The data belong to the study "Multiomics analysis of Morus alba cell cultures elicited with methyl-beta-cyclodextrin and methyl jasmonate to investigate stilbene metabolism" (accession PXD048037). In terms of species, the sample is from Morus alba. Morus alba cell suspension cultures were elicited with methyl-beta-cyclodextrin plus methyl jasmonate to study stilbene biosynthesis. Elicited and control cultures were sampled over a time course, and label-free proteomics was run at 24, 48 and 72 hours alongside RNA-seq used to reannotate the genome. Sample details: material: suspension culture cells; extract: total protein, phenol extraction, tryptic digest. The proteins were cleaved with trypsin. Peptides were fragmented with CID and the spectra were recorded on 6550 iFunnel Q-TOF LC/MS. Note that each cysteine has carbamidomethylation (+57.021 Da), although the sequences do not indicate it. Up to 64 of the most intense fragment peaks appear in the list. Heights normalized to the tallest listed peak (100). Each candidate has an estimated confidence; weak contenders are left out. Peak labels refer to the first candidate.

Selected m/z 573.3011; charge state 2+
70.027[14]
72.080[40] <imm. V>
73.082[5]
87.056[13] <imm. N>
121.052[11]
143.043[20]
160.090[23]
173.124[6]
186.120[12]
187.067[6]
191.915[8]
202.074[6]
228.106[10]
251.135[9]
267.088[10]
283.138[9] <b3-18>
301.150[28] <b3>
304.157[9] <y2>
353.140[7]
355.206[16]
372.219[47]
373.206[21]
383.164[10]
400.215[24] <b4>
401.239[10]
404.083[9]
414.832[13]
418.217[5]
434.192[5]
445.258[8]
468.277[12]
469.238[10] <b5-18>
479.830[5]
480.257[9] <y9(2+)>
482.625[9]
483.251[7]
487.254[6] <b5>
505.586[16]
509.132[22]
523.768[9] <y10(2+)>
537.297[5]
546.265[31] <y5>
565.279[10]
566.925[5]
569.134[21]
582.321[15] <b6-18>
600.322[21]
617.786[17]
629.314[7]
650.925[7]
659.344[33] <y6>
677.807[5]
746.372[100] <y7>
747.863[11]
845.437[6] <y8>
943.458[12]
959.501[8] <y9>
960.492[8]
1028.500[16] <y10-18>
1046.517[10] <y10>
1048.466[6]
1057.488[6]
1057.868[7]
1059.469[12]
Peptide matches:
1. VSNVSLGANER 0.99
Modified residues: none; Calculated monoisotopic mass: 1144.5836 Da; Error: +3.5 ppm; Matched intensity: 42%; Cleavages seen: 7 of 10; Source protein: Protein vip1 (L484_017758, W9RDT5); Residues: 18-28; Neutral mass: 1144.588 Da; Residues the ladder does not order: G7-N9, E10-R11